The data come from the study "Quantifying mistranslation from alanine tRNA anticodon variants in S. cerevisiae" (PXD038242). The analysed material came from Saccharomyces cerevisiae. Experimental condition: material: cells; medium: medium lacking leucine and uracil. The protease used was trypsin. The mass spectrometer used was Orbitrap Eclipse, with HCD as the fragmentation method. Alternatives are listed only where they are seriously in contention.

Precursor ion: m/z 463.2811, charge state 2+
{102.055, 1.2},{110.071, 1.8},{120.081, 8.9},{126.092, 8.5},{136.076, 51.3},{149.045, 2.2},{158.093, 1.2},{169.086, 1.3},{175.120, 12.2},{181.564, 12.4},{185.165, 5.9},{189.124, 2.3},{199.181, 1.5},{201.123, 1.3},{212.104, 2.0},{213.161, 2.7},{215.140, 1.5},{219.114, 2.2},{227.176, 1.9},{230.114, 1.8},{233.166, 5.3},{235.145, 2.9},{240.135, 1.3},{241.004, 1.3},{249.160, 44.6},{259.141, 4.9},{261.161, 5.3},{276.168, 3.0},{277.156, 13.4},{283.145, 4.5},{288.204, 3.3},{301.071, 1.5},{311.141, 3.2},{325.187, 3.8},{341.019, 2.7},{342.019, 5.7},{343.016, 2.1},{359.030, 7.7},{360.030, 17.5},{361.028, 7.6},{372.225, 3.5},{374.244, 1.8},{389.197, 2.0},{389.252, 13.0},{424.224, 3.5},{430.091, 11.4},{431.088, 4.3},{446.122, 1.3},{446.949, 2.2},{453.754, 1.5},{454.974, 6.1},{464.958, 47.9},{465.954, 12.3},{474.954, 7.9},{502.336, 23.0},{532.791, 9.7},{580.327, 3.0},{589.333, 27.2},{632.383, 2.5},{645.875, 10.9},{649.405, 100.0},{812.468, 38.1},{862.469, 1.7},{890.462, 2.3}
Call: IYFLLTR (prob. 0.99)
Modifications: none | Share of listed intensity explained: 57% | Bond coverage: 6 of 6 | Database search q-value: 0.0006 | Species: Saccharomyces cerevisiae | Order taken from the database: none
Peaks accounted for:
175.120 → y1
276.168 → y2
389.252 → y3
502.336 → y4
649.405 → y5
812.468 → y6
277.156 → b2
424.224 → b3
158.093 → y1-17
372.225 → y3-17
632.383 → b5-18
249.160 → a2
199.181 → int(LL-28)
215.140 → int(LT)
227.176 → int(LL)
233.166 → int(FL-28)
261.161 → int(FL)
283.145 → int(YF-28)
311.141 → int(YF)
374.244 → int(FLL)
120.081 → imm F
136.076 → imm Y